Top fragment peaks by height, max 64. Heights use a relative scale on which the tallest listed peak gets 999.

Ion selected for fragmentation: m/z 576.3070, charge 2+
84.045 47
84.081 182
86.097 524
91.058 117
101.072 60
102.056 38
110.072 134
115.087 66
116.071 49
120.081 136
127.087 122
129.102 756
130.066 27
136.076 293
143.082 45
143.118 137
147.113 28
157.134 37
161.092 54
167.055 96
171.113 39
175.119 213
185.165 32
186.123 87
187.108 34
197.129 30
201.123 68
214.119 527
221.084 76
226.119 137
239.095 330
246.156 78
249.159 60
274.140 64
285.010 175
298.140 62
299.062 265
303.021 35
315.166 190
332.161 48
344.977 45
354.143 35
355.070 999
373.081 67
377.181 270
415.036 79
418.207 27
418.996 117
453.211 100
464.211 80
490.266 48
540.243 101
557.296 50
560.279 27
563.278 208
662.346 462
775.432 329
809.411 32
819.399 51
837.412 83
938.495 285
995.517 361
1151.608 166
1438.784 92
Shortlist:
  [Carbamidomethyl]-VGYIVVSSDR: 85%
Mods: carbamidomethylation on the N-terminus
Molecular formula: C50H82N14O17
Theoretical neutral mass: 1150.5982 Da
Mass error: +1.0 ppm
Matched intensity: 49%
Cleavages seen: 8 of 9
Source protein: ATP synthase gamma chain (atpG, Q9HT19)
Precursor neutral mass: 1150.599 Da
Peak annotations: 86.097 -> imm L/I, 129.102 -> a1+, 136.076 -> imm Y, 175.119 -> y1+, 186.123 -> a2+, 187.108 -> VS internal, 214.119 -> b2+, 274.140 -> VSS internal, 377.181 -> b3+, 464.211 -> y4+, 490.266 -> b4+, 563.278 -> y5+, 662.346 -> y6+, 775.432 -> b7+, 938.495 -> y8+, 995.517 -> y9+, 1151.608 -> precursor+

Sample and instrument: Organism of origin: Pseudomonas aeruginosa BWHPSA046. Conditions of this sample: strain: PAO1; material: total cell lysate; extract: streptavidin enrichment of desthiobiotin-clicked proteins. The sample was digested using trypsin. Measured on Q Exactive Plus. Peaks come from MaxQuant's processed lists, in which most multiply charged fragments are given as 1+.